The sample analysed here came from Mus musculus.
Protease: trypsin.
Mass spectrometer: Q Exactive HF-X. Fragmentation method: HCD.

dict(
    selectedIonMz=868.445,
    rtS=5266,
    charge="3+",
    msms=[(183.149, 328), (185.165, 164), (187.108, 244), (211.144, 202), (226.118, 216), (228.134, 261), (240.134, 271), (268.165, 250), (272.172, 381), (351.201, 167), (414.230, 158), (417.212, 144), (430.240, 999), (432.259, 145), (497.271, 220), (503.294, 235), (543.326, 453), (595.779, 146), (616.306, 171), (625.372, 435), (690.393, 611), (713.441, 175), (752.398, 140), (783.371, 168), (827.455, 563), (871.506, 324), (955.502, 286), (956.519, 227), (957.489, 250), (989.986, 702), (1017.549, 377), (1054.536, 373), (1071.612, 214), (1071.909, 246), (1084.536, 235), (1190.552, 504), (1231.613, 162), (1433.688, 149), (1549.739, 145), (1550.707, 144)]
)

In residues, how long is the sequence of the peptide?
23 residues long.

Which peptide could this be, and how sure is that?
PGLTQKPITSFSDFEQHFLPASR
Probability correct: 99%
Other contenders: none

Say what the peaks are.
ion	m/z
y4	430.240
y17^2	989.986
y6	690.393
y7	827.455
y5	543.326
b6	625.372
internal PI-CO	183.149
y8	955.502
b3	268.165
b17^2	957.489
b10-H2O^2	503.294
y9	1084.536
b5	497.271
internal PI	211.144
y10^2	616.306
b4-H2O	351.201
y10	1231.613
y7^2	414.230
y12	1433.688

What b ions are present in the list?
b3, b5, b6 and b17.

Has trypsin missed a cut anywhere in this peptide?
No missed cleavages.

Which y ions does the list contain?
y4, y5, y6, y7, y8, y9, y10, y12 and y17.

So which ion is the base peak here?
For m/z 430.240, the assignment is y4: the last 4 residues (PASR), charge 1+.